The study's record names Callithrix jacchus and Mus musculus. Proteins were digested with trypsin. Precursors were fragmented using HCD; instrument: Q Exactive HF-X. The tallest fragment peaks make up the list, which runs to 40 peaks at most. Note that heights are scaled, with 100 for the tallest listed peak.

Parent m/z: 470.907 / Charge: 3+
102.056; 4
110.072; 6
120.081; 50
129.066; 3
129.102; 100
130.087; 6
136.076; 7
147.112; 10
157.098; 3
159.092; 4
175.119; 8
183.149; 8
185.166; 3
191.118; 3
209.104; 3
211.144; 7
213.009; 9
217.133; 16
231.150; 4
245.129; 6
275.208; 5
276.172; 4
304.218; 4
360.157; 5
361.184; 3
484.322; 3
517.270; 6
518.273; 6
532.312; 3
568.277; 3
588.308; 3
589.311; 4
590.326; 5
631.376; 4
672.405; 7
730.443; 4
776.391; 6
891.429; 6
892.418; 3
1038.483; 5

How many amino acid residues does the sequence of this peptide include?
Length: 11 residues.

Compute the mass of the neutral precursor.
With 1.00728 as the proton mass, (m/z − 1.00728) × 3 = 1409.699 Da.

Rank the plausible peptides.
1. FKPFDGEEWKK, probability 99%

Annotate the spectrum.
129.102: y1-H2O; 120.081: immonium F; 147.112: y1; 891.429: y7; 776.391: y6; 130.087: y1-NH3; 590.326: y4; 1038.483: y8; 360.157: int. PFD; 275.208: y2; 159.092: immonium W; 276.172: b2; 231.150: y3^2; 102.056: immonium E; 568.277: y9^2

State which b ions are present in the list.
b2.

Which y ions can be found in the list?
y1, y2, y3, y4, y6, y7, y8 and y9.

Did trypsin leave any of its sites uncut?
1 in total, after K10.

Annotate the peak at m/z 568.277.
The peak at m/z 568.277 comes from y9^2, that is, the last 9 residues (PFDGEEWKK), charge 2+.